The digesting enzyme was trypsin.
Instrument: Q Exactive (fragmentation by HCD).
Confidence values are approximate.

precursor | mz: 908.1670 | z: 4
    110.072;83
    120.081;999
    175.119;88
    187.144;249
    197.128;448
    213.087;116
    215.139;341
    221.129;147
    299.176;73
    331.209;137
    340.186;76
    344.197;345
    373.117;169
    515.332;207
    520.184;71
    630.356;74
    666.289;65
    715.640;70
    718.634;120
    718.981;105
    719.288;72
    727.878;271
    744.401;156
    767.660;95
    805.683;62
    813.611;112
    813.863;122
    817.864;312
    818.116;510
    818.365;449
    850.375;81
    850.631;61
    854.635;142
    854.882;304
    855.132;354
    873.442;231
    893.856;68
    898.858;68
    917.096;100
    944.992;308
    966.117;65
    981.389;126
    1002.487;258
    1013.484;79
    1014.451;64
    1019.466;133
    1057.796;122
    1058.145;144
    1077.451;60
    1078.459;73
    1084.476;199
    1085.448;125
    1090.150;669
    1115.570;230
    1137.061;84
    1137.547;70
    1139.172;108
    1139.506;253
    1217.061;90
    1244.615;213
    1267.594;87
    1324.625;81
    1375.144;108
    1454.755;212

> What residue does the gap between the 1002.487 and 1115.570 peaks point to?
The gap equals 113.083 and corresponds to leucine or isoleucine (L/I), which has a residue mass of 113.084.

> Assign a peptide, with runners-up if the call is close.
ITFPDC[+57.0215]FTNTC[+57.0215]C[+57.0215]SHPLSHPLELEENDAIGVR - confident, 99%

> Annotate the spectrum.
y1	175.119
y3	331.209
y5	515.332
y6	630.356
y7	744.401
y8	873.442
y9	1002.487
y10	1115.570
y11	1244.615
y13	1454.755
y13++	727.878
y17++	944.992
y20++	1137.061
y21++	1217.061
y22++	1267.594
y23++	1324.625
y24++	1375.144
y24+++	917.096
y25+++	966.117
y26+++	1019.466
y27+++	1057.796
y28+++	1090.150
y28++++	817.864
y29+++	1139.172
y29++++	854.635
b2	215.139
b2-H2O	197.128
b3-H2O	344.197
b9-H2O	1078.459
a2	187.144
internal-PD	213.087
internal-PLE	340.186
internal-PDC[+57.0215]	373.117
internal-FPDC[+57.0215]	520.184
immonium H	110.072
immonium F	120.081
y28++++ isotope	818.116
y28++++ 2nd isotope	818.365
y29++++ isotope	854.882
y29++++ 2nd isotope	855.132
y29+++ isotope	1139.506